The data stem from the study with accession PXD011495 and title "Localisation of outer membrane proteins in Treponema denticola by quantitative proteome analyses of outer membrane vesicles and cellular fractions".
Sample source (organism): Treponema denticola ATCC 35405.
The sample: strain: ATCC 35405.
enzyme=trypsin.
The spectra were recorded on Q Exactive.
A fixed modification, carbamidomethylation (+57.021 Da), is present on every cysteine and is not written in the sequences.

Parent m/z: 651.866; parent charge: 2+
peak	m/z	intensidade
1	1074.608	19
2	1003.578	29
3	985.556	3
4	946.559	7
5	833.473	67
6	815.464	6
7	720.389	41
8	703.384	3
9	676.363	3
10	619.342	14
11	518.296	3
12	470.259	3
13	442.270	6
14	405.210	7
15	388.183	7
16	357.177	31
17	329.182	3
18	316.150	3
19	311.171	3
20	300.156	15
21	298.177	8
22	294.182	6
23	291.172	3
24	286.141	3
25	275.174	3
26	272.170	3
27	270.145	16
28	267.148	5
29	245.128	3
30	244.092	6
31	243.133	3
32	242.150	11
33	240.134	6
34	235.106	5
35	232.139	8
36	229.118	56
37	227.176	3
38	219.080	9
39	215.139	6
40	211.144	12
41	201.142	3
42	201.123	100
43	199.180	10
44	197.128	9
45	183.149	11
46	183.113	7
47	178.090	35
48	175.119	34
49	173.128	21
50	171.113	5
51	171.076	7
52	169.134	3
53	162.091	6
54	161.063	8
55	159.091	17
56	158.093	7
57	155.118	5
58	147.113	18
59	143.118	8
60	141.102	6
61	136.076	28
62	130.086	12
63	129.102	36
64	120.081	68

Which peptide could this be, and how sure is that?
DLAGILTTLTER
Match probability: 99%

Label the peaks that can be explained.
| m/z | ion |
|---|---|
| 175.119 | y1 |
| 405.210 | y3 |
| 518.296 | y4 |
| 619.342 | y5 |
| 720.389 | y6 |
| 833.473 | y7 |
| 946.559 | y8 |
| 1003.578 | y9 |
| 1074.608 | y10 |
| 229.118 | b2 |
| 300.156 | b3 |
| 357.177 | b4 |
| 470.259 | b5 |
| 158.093 | y1-NH3 |
| 388.183 | y3-NH3 |
| 815.464 | y7-H2O |
| 201.123 | a2 |
| 329.182 | a4 |
| 442.270 | a5 |
| 143.118 | internal GI-CO |
| 171.113 | internal GI |
| 197.128 | internal LT-H2O |
| 199.180 | internal IL-CO |
| 215.139 | internal LT |
| 227.176 | internal IL |
| 242.150 | internal LAG |

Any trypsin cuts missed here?
The peptide contains none.

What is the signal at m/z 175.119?
You are looking at y1 at m/z 175.119, which corresponds to the last residue (R), charge 1+.